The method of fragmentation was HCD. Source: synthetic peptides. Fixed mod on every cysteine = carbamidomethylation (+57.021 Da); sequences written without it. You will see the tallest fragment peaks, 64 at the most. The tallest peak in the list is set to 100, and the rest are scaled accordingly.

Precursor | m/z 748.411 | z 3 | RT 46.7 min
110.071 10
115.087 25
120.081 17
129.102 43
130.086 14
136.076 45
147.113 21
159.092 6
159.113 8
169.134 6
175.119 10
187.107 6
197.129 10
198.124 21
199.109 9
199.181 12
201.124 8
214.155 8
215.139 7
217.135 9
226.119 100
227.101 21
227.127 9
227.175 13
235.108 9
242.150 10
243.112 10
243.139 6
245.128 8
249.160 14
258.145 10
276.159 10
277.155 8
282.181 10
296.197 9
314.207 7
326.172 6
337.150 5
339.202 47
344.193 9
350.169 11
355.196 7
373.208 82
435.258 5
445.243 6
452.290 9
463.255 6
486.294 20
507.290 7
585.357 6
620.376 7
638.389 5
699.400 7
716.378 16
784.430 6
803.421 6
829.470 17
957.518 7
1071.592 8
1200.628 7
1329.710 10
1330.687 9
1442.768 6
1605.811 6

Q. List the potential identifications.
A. PQLLSVYLEENKLTELPEK - 99%

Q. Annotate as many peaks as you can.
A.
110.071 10 ?
115.087 25 ?
120.081 17 ?
129.102 43 y1-H2O
130.086 14 y1-NH3
136.076 45 immonium Y
147.113 21 y1
159.092 6 ?
159.113 8 ?
169.134 6 ?
175.119 10 ?
187.107 6 y3²⁺
197.129 10 internal LT-H2O
198.124 21 a2
199.109 9 internal PE-CO
199.181 12 internal LL-CO
201.124 8 internal LS
214.155 8 internal QL-CO
215.139 7 internal LT
217.135 9 ?
226.119 100 b2
227.101 21 internal PE
227.127 9 ?
227.175 13 internal LL
235.108 9 ?
242.150 10 internal QL
243.112 10 ?
243.139 6 ?
245.128 8 ?
249.160 14 internal YL-CO
258.145 10 y2-H2O
276.159 10 y2
277.155 8 internal YL
282.181 10 ?
296.197 9 internal LLS-H2O
314.207 7 internal LLS
326.172 6 ?
337.150 5 ?
339.202 47 b3
344.193 9 ?
350.169 11 internal SVY
355.196 7 y3-H2O
373.208 82 y3
435.258 5 b4-NH3
445.243 6 ?
452.290 9 b4
463.255 6 internal LSVY
486.294 20 y4
507.290 7 ?
585.357 6 ?
620.376 7 b6-H2O
638.389 5 b6
699.400 7 ?
716.378 16 y6
784.430 6 b7-NH3
803.421 6 y13²⁺
829.470 17 y7
957.518 7 ?
1071.592 8 y9
1200.628 7 y10
1329.710 10 y11
1330.687 9 ?
1442.768 6 y12
1605.811 6 y13

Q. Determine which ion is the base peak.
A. Peak m/z 226.119 -> b2: the first 2 residues (PQ), charge 1+.

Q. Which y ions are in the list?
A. y1, y2, y3, y4, y6, y7, y9, y10, y11, y12 and y13.

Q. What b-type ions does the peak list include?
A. b2, b3, b4 and b6.